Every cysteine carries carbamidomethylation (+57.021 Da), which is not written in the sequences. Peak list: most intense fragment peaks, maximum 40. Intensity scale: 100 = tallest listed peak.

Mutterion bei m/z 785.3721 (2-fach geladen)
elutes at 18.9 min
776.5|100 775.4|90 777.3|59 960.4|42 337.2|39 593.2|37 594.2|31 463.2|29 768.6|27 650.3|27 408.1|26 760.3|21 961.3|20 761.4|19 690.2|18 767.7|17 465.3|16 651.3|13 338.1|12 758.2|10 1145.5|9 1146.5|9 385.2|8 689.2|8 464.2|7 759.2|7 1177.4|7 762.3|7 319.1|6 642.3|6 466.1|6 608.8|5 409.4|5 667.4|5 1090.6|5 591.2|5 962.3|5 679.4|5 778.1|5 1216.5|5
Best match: QPQAGQGQPSQSGSGR (confidence 99%)
Calculated monoisotopic mass: 1568.7291 Da | Error: +0.3 ppm | Bond coverage: 8 of 15 | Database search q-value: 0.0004 | Protein: Filaggrin-2 (Flg2, Q2VIS4) | Organism: Mus musculus | Stretches of unproven order: Q1-Q3, G5-Q6, P9-S10, S12-G13, S14-R16
What each peak is:
776.5|100[precursor-H2O++] 775.4|90[y8] 777.3|59[n/a] 960.4|42[y10] 337.2|39[b3-NH3] 593.2|37[b6-NH3] 594.2|31[n/a] 463.2|29[y5] 768.6|27[n/a] 650.3|27[b7-NH3] 408.1|26[b4-NH3] 760.3|21[n/a] 961.3|20[y10 isotope] 761.4|19[n/a] 690.2|18[n/a] 767.7|17[n/a] 465.3|16[b5-NH3] 651.3|13[b7-NH3 isotope] 338.1|12[n/a] 758.2|10[y8-NH3] 1145.5|9[y12] 1146.5|9[n/a] 385.2|8[n/a] 689.2|8[n/a] 464.2|7[n/a] 759.2|7[n/a] 1177.4|7[b12-NH3] 762.3|7[n/a] 319.1|6[y3] 642.3|6[n/a] 466.1|6[b5-NH3 isotope] 608.8|5[y13++] 409.4|5[n/a] 667.4|5[b7] 1090.6|5[b11-NH3] 591.2|5[y6] 962.3|5[n/a] 679.4|5[n/a] 778.1|5[n/a] 1216.5|5[y13]

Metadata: Source species: Mus musculus. Recorded for this sample: treatment: pulsed SILAC heavy lysine diet. Proteins were cut into peptides with trypsin. Dissociation method: CID. MS2 resolution: low (0.5 m/z tolerance).